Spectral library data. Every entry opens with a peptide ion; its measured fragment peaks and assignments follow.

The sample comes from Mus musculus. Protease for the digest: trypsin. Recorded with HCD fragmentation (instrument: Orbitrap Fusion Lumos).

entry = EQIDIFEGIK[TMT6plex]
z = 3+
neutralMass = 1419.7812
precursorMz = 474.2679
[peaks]
120.0808, 0.63 [immonium F]
140.1071, 0.02
143.1179, 0.09
147.0764, 0.02
157.1335, 0.05
169.0608, 0.02 [int. EG-H2O]
175.1437, 0.01
178.1998, 0.19
178.2064, 0.08
187.0710, 0.01 [int. EG]
188.1599, 0.01
195.0763, 0.01
197.1285, 0.02
201.1234, 0.08 [int. ID-CO]
212.1030, 0.04
223.0713, 0.03
229.1182, 0.09 [int. ID]
230.1701, 0.21 [tag ion]
240.0978, 0.28 [b2-H2O+]
241.0818, 0.03 [b2-NH3+]
241.1547, 0.02
246.1270, 0.03
247.1966, 0.04
248.1808, 0.02
249.1234, 0.04 [int. FE-CO]
254.1503, 0.01
258.1085, 0.13 [b2+]
277.1184, 0.07 [int. FE]
308.1605, 0.03
325.1870, 0.07
326.1714, 0.02
331.2548, 0.02
334.1402, 0.02 [int. FEG]
336.1558, 0.02
339.1665, 0.03
340.1506, 0.03
342.2027, 0.02 [int. IDI]
353.1820, 0.10 [b3-H2O+]
357.1769, 0.03 [int. QID]
358.1609, 0.02
359.2492, 0.03 [y1-NH3+]
371.1926, 0.03 [b3+]
375.2722, 0.02
376.1865, 0.01 [int. DIF]
376.2758, 1.00 [y1+]
386.2599, 0.01
405.1772, 0.04
422.2036, 0.04
425.2393, 0.02
440.2139, 0.02
451.1823, 0.03
456.3748, 0.03
468.2088, 0.17 [b4-H2O+]
469.1923, 0.02 [b4-NH3+]
486.2194, 0.06 [b4+]
489.3600, 0.11 [y2+]
546.3814, 0.46 [y3+]
571.3087, 0.03 [a5+]
581.2925, 0.02 [b5-H2O+]
599.3039, 0.03 [b5+]
633.2868, 0.02
657.4126, 0.11 [y4-H2O+]
675.4232, 0.13 [y4+]
822.4908, 0.02 [y5+]
Probability correct: 0.99